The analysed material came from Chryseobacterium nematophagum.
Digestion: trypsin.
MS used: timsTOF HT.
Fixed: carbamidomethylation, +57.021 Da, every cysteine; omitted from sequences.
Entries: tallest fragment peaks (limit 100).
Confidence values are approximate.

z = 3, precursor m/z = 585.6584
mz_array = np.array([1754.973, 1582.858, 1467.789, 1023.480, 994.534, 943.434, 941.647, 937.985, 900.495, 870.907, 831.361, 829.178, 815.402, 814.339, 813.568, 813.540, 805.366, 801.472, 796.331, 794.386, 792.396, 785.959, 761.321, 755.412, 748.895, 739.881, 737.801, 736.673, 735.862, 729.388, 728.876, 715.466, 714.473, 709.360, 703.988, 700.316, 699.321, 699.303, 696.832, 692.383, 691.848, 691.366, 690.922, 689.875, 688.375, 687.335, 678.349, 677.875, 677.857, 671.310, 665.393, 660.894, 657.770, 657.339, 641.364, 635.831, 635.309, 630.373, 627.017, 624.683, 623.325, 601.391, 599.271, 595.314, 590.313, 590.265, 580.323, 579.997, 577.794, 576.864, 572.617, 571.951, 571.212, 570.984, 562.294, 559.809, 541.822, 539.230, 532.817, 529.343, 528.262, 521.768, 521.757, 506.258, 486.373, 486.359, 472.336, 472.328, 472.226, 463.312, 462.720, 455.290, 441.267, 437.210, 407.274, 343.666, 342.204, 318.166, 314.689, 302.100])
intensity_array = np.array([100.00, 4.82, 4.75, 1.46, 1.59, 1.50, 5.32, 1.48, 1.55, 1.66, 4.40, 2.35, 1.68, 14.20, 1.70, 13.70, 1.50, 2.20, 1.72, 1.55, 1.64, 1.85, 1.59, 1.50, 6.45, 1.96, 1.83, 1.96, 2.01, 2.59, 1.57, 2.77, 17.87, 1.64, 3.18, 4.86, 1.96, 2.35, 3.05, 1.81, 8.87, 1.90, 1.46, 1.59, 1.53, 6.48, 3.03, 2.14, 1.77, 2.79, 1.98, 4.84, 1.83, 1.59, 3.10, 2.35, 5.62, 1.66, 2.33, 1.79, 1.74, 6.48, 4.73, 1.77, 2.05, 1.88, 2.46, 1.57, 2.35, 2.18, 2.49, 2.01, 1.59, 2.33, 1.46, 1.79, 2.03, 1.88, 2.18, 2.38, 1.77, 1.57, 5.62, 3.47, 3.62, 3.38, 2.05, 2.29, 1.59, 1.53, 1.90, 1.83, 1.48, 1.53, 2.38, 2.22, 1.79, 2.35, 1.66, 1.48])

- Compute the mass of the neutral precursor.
  With 1.00728 as the proton mass, (m/z − 1.00728) × 3 = 1753.953 Da.

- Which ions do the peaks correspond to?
  486.359 is y4; 601.391 is y5; 714.473 is y6; 813.540 is y7; 407.274 is y7²⁺; 941.647 is y8; 660.894 is y11²⁺; 699.303 is b5; 814.339 is b6; 577.794 is b9²⁺; 635.309 is b10²⁺; 691.848 is b11²⁺; 796.331 is b6-H2O; 462.720 is b7-H2O²⁺; 1023.480 is b8-H2O; 739.881 is b12-NH3²⁺; 671.310 is a5; 1754.973 is precursor; 342.204 is internal LDI; 441.267 is internal VLDI

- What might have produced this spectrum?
  RYDYTDKVLDILLK
Conf.: confident, 99%

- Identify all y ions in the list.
  y4, y5, y6, y7, y8 and y11.